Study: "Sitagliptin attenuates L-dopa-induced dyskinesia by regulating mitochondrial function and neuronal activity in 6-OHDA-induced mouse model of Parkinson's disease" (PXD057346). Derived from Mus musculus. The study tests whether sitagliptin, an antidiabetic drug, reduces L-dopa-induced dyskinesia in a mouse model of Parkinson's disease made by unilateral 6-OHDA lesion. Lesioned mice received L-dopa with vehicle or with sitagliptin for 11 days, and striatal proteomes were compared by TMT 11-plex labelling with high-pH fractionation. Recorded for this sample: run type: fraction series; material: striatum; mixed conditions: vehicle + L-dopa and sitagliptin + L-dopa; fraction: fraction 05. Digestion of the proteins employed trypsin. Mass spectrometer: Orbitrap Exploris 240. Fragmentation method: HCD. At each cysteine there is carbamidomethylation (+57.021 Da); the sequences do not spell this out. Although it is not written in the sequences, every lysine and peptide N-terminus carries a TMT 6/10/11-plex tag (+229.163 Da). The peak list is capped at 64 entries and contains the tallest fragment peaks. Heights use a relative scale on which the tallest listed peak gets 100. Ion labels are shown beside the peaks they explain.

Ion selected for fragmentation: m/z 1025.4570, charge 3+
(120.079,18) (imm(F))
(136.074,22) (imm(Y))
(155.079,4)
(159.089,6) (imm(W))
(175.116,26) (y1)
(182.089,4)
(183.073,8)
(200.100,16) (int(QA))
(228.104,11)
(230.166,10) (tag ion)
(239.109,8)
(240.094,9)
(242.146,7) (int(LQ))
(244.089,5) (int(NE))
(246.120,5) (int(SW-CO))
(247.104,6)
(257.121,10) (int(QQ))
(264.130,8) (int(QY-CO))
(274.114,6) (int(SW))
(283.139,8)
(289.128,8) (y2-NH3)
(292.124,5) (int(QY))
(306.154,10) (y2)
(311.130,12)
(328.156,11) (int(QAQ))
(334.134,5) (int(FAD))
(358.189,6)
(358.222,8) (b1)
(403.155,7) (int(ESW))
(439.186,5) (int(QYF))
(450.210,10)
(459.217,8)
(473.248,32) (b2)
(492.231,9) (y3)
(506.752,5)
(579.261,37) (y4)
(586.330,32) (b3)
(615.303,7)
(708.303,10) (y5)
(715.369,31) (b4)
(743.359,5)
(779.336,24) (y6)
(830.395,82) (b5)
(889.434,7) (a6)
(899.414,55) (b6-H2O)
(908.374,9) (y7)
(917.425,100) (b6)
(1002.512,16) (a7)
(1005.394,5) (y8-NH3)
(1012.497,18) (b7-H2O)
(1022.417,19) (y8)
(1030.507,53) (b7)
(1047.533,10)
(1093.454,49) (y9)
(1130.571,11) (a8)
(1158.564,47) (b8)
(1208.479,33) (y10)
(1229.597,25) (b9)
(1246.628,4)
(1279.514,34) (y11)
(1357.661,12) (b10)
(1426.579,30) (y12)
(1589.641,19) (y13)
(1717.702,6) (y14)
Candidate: QDLEDSLQAQQYFADANEAESWMR (very high)
Modifications: only the fixed ones
Formula: C129[13C]4H197N34[15N]O47S
Monoisotopic mass: 3073.3926 Da
Share of listed intensity explained: 89%
Bonds covered: 23 of 23
Species: Mus musculus
Observed mass: 3073.349 Da
Order not fixed by the main ion series: none